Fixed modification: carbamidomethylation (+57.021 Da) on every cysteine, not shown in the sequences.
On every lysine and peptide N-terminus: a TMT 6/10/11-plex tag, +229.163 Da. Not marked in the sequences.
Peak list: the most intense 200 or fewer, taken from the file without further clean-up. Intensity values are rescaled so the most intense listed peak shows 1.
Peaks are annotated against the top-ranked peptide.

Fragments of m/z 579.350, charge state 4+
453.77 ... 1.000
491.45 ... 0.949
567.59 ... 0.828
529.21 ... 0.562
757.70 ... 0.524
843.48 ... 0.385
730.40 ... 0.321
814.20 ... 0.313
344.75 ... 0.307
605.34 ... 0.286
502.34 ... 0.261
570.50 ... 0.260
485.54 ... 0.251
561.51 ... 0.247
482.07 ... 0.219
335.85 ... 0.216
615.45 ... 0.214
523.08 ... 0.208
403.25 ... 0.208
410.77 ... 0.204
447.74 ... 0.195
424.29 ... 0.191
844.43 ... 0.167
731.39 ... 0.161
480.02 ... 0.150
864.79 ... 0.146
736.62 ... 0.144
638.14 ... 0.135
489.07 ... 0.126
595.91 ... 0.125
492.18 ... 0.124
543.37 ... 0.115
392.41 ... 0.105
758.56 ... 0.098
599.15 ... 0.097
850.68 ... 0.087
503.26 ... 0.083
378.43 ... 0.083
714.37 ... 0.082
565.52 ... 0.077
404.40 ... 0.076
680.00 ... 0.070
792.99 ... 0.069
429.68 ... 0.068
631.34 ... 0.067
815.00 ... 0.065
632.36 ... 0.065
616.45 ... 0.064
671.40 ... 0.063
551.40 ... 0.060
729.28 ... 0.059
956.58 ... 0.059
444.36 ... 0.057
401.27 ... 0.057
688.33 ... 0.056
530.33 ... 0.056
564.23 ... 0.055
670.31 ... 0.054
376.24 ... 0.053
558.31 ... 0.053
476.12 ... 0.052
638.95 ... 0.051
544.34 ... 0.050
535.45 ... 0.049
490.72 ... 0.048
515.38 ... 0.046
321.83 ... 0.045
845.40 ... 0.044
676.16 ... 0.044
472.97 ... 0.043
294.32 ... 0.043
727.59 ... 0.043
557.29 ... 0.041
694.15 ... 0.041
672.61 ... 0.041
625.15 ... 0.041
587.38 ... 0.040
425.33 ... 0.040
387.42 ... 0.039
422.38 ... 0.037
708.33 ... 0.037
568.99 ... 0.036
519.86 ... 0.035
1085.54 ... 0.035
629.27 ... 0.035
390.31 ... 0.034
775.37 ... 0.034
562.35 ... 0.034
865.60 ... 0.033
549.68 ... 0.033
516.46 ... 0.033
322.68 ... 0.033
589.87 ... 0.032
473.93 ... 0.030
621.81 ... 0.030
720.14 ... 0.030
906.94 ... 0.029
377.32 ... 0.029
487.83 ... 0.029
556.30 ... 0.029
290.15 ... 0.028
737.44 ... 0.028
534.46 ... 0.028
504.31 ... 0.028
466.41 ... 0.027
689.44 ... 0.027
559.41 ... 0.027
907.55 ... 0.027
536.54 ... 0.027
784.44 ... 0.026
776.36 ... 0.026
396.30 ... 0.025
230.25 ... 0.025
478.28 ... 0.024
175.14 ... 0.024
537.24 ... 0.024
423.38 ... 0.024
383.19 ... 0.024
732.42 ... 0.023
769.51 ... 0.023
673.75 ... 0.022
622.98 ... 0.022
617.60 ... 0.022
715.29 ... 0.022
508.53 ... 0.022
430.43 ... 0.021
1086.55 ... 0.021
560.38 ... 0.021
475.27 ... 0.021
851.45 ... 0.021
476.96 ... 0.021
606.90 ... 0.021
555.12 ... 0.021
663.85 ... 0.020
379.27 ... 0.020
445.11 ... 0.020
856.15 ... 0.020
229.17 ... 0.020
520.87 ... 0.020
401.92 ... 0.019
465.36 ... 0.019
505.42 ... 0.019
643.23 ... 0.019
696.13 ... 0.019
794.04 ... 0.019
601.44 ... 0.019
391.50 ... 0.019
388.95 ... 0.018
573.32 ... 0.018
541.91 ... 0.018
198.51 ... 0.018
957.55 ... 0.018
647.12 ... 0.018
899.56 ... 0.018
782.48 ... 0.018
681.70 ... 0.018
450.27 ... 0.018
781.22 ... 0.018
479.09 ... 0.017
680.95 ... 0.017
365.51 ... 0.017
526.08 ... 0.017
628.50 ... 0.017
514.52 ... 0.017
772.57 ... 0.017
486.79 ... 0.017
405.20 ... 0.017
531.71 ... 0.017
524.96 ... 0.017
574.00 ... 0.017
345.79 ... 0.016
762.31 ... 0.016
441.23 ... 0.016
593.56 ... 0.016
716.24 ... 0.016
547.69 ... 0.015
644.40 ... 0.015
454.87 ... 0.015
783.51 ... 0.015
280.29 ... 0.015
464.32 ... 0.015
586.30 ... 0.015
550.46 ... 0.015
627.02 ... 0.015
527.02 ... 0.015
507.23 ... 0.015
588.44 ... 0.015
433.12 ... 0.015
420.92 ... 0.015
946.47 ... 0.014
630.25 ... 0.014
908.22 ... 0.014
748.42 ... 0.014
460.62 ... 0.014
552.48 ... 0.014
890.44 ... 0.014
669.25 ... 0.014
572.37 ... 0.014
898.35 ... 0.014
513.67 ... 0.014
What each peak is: y1 +R = 175.14; y2 +D = 290.15; y3 +L = 403.25; y4 +V = 502.34; y5 +L = 615.45; y6 +D = 730.40; y7 +I = 843.48; y11^2 = 757.70; y12^2 +I = 814.20; y12^3 = 543.37; y13^2 +T = 864.79; b2 +GH = 424.29; b3 +Y = 587.38; b4 +T = 688.33; b4^2 = 344.75; b8^3 = 453.77; b9^2 +I = 736.62; b9^3 = 491.45; b10^3 +I = 529.21; b11^2 +D = 850.68; b11^3 = 567.59; b12^3 +L = 605.34; b13^3 +V = 638.14; b15^3 +LD = 714.37; a2 = 396.30; y3 iso1 = 404.40; b2 iso1 = 425.33; y4 iso1 = 503.26; b3 iso1 = 588.44; y5 iso1 = 616.45; b4 iso1 = 689.44; y6 iso1 = 731.39; y7 iso1 = 844.43
Top candidate: GHYTIGKE(me)IIDLVLDR
P(correct): 85%
Chemical formula: C100[13C]8H178N24[15N]2O29; Share of listed intensity explained: 53%; Cleavages seen: 12 of 15; Order taken from the database: G1-H2, G6-E8

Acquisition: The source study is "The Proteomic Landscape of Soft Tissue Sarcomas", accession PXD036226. The specimen is from Homo sapiens. Sample details: material: formalin-fixed paraffin-embedded tumour tissue; clinical group: soft tissue sarcoma; mixed: 10 sarcoma patient samples plus pooled reference; fraction: high-pH fraction 04. The proteins had been digested by trypsin. The peptide ions were fragmented by CID; the mass spectrometer was Orbitrap Fusion Lumos. Expect fragment mass errors of up to 0.5 m/z.